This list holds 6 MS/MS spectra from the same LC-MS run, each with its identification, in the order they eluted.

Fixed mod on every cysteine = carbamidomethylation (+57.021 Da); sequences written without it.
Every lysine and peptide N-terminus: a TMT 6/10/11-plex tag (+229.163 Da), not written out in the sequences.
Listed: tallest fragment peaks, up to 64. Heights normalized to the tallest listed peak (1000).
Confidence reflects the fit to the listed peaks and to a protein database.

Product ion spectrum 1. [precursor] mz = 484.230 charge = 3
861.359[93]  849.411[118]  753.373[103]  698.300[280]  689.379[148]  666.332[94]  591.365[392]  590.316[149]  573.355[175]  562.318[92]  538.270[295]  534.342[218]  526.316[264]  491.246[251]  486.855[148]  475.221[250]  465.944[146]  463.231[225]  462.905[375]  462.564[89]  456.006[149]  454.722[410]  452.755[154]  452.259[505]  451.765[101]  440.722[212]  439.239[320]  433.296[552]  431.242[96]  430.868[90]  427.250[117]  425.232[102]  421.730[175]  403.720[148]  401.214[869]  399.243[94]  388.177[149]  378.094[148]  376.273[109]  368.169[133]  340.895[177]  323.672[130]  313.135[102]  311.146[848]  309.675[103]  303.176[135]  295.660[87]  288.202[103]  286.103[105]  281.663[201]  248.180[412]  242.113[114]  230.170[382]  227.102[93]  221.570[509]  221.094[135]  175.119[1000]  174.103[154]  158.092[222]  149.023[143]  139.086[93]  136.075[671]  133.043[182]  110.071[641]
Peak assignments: 175.12 is y1; 401.21 is y3; 538.27 is y4; 698.30 is y5; 861.36 is y6; 491.25 is b2; 590.32 is b3; 753.37 is b4; 158.09 is y1-NH3; 427.25 is b2-CH4SO; 526.32 is b3-CH4SO; 689.38 is b4-CH4SO; 849.41 is b5-CH4SO; 562.32 is a3; 110.07 is immonium H; 133.04 is immonium C(cam); 136.08 is immonium Y; 230.17 is tag ion
Top hit: M[+15.9949]NVYCHPER (99%)
Modifications: oxidation on M1
Chemical formula: C58[13C]4H96N17[15N]O18S2
Explained intensity: 38%
Backbone bonds with an ion: 6 of 8
Source protein: Protein FdhD (fdhD, A0A6P1ZD38)

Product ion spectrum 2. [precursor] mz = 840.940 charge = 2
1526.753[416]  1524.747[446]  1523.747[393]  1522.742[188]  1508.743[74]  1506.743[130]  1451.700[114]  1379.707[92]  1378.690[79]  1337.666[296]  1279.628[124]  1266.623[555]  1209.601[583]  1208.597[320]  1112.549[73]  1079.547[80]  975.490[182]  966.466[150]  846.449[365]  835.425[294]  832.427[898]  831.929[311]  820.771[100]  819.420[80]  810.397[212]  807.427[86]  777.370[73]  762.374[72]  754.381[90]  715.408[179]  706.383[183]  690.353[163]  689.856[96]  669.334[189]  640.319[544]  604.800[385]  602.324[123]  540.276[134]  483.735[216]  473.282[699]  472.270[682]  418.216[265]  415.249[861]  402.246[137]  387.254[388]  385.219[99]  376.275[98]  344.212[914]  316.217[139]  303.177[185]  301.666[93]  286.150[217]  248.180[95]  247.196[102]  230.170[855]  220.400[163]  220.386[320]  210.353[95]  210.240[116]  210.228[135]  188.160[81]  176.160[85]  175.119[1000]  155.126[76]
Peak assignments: 175.12 is y1; 303.18 is y2; 402.25 is y3; 473.28 is y4; 602.32 is y5; 715.41 is y6; 846.45 is y7; 975.49 is y8; 1112.55 is y9; 1209.60 is y10; 1266.62 is y11; 1337.67 is y12; 669.33 is y12++; 344.21 is b1; 415.25 is b2; 472.27 is b3; 706.38 is b5; 835.43 is b6; 418.22 is b6++; 966.47 is b7; 483.74 is b7++; 1079.55 is b8; 540.28 is b8++; 1208.60 is b9; 604.80 is b9++; 1279.63 is b10; 640.32 is b10++; 1378.69 is b11; 689.86 is b11++; 1506.74 is b12; 286.15 is y2-NH3; 385.22 is y3-NH3; 316.22 is a1; 387.25 is a2; 807.43 is a6; 831.93 is prec-H2O++; 832.43 is prec-NH3++; 230.17 is tag ion
Top hit: NAGPHEMLEAVQR (99%)
Modifications: only the fixed ones
Chemical formula: C68[13C]4H118N21[15N]O22S
Explained intensity: 77%
Backbone bonds with an ion: 12 of 12
Source protein: DNA-binding response regulator (DQK91_12820, A0A6P1ZFU8)

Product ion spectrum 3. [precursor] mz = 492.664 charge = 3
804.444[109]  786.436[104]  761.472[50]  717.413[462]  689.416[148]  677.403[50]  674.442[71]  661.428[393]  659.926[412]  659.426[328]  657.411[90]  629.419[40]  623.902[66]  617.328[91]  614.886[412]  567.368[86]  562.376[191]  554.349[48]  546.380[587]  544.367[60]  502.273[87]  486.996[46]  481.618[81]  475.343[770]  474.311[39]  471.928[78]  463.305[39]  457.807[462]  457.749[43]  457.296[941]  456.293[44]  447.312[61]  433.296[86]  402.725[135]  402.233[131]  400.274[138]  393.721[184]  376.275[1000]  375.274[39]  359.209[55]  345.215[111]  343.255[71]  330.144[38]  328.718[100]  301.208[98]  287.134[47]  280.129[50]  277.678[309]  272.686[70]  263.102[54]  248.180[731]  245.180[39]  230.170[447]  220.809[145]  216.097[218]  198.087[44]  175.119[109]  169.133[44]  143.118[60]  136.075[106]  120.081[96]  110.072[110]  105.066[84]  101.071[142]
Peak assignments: 376.28 is y1; 475.34 is y2; 562.38 is y3; 677.40 is y4; 567.37 is y6++; 343.26 is b1; 457.81 is b4++; 544.37 is y3-H2O; 272.69 is y3-H2O++; 230.17 is tag ion
Top hit: IKVDSVK (99%)
Modifications: only the fixed ones
Chemical formula: C59[13C]12H125N12[15N]3O17
Explained intensity: 28%
Backbone bonds with an ion: 5 of 6
Source protein: Thiamine-binding protein (DQK91_14970, A0A6P1ZE65)
Probable co-eluting peptide: AVGPYSQAVK, charge 3, m/z 493.30; its peaks: 400.27 is b2; 457.30 is b3; 546.38 is y3; 554.35 is b4; 674.44 is y4; 717.41 is b5; 761.47 is y5; 804.44 is b6

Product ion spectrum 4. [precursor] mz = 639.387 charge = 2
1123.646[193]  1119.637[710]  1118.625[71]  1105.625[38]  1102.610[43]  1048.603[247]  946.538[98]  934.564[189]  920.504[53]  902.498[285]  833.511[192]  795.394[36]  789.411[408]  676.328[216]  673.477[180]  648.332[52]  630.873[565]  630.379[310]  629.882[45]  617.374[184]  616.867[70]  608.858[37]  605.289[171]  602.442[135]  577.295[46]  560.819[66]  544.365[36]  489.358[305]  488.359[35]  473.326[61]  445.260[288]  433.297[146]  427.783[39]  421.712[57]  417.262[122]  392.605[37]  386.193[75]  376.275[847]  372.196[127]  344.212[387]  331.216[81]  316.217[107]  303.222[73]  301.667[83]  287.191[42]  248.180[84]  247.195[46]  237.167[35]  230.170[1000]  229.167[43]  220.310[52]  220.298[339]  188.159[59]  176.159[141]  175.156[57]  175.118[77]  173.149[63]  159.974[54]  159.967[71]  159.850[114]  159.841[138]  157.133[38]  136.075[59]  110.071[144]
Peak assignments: 376.28 is y1; 489.36 is y2; 602.44 is y3; 673.48 is y4; 833.51 is y5; 417.26 is y5++; 934.56 is y6; 344.21 is b1; 445.26 is b2; 605.29 is b3; 676.33 is b4; 789.41 is b5; 902.50 is b6; 316.22 is a1; 577.30 is a3; 648.33 is a4; 630.38 is prec-H2O++; 630.87 is prec-NH3++; 230.17 is tag ion
Top hit: NTCALIK (99%)
Modifications: only the fixed ones
Chemical formula: C50[13C]8H102N12[15N]2O15S
Explained intensity: 57%
Backbone bonds with an ion: 6 of 6

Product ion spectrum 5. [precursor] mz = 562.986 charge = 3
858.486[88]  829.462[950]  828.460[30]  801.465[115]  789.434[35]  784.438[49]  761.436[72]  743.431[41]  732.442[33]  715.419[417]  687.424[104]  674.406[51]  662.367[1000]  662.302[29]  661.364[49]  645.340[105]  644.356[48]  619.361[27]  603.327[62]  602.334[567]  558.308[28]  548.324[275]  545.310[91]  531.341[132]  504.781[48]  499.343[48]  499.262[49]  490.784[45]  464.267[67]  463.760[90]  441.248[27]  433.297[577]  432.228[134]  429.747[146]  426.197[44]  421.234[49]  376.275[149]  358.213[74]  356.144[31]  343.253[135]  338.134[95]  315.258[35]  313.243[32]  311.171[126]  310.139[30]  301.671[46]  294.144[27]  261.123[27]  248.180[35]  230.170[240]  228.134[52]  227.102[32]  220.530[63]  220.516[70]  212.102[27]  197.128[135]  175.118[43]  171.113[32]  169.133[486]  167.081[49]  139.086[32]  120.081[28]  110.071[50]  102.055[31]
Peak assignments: 376.28 is y1; 433.30 is y2; 548.32 is y3; 662.37 is y4; 761.44 is y5; 858.49 is y6; 429.75 is y6++; 432.23 is b2; 545.31 is b3; 602.33 is b4; 715.42 is b5; 829.46 is b6; 644.36 is y4-H2O; 645.34 is y4-NH3; 743.43 is y5-H2O; 421.23 is y6-NH3++; 619.36 is y10-H2O++; 687.42 is a5; 801.47 is a6; 169.13 is PV-CO internal; 171.11 is LG internal; 197.13 is PV internal; 212.10 is NP internal; 228.13 is LN internal; 311.17 is NPV internal; 426.20 is PVND internal; 230.17 is tag ion
Top hit: SDLGLNPVNDGK (99%)
Modifications: only the fixed ones
Chemical formula: C67[13C]8H125N17[15N]2O24
Explained intensity: 77%
Backbone bonds with an ion: 10 of 11
Source protein: Ribosome-recycling factor (frr, A0A6P1ZM55)

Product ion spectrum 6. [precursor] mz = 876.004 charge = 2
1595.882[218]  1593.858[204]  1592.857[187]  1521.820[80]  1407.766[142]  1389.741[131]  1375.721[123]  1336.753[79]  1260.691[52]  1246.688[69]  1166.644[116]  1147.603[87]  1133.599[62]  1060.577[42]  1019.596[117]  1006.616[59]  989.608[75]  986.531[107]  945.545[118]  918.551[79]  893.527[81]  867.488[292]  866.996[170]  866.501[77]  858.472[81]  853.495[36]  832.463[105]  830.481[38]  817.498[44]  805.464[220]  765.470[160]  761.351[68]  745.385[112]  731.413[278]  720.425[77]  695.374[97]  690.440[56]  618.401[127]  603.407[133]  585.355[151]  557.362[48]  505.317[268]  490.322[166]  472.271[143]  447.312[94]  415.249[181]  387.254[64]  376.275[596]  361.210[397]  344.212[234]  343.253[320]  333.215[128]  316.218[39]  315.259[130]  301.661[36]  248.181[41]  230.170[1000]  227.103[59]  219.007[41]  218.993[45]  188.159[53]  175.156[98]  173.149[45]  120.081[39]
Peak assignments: 376.28 is y1; 505.32 is y2; 618.40 is y3; 765.47 is y4; 893.53 is y5; 1006.62 is y6; 1166.64 is y7; 1336.75 is y9; 344.21 is b1; 415.25 is b2; 472.27 is b3; 585.36 is b4; 745.39 is b5; 858.47 is b6; 986.53 is b7; 1133.60 is b8; 1246.69 is b9; 1375.72 is b10; 316.22 is a1; 387.25 is a2; 557.36 is a4; 867.00 is prec-H2O++; 867.49 is prec-NH3++; 120.08 is immonium F; 230.17 is tag ion
Top hit: NAGLCLQFLEK (99%)
Modifications: only the fixed ones
Chemical formula: C73[13C]8H133N17[15N]2O21S
Explained intensity: 50%
Backbone bonds with an ion: 10 of 10
Source protein: Aminodeoxychorismate/anthranilate synthase component II (DQK91_05020, A0A6P1ZJX3)

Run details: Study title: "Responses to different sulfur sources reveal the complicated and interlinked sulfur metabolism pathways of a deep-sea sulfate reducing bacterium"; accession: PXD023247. Sampled organism(s): Oceanidesulfovibrio marinus. Sample details: run type: fraction series; strain: CS1; material: cells. Proteolysis was carried out with trypsin. Acquired on Q Exactive Plus with HCD.